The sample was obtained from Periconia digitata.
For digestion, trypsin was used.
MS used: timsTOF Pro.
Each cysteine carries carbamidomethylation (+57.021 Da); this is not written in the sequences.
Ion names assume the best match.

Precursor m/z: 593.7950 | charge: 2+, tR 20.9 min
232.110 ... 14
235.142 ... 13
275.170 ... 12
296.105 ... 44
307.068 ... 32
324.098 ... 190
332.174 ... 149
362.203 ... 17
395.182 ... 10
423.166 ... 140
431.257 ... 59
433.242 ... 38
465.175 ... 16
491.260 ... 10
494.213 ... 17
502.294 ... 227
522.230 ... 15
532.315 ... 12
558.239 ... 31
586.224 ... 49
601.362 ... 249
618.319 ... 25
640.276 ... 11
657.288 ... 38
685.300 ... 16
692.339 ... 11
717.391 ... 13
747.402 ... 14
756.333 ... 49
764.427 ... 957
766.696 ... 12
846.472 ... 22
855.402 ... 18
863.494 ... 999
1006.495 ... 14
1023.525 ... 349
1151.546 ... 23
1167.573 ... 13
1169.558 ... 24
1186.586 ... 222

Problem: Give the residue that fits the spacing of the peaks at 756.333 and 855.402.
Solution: The gap comes to 99.069. The residue that fits is valine (V), residue mass 99.068.

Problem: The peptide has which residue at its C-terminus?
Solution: Lysine, symbol K.

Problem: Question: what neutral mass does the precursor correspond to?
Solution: Applying (m/z − 1.00728) × 2 yields 1185.575 Da.

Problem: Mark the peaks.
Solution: y2 +QK = 275.17, y4 +VG = 431.26, y5 +A = 502.29, y6 +V = 601.36, y7 +Y = 764.43, y8 +V = 863.49, y9 +C = 1023.53, b2 +YC = 324.10, b3 +V = 423.17, b4 +Y = 586.22, b5 +V = 685.30, b6 +A = 756.33, b7 +V = 855.40, y7-NH3 = 747.40, y8-NH3 = 846.47, y9-NH3 = 1006.50, a2 = 296.11, precursor = 1186.59, VYV internal = 362.20, VYVA internal = 433.24

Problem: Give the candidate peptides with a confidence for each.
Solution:
#1 YCVYVAVGQK, probability 99%

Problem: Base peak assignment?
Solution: It is y8 at m/z 863.494: the last 8 residues (VYVAVGQK), charge 1+.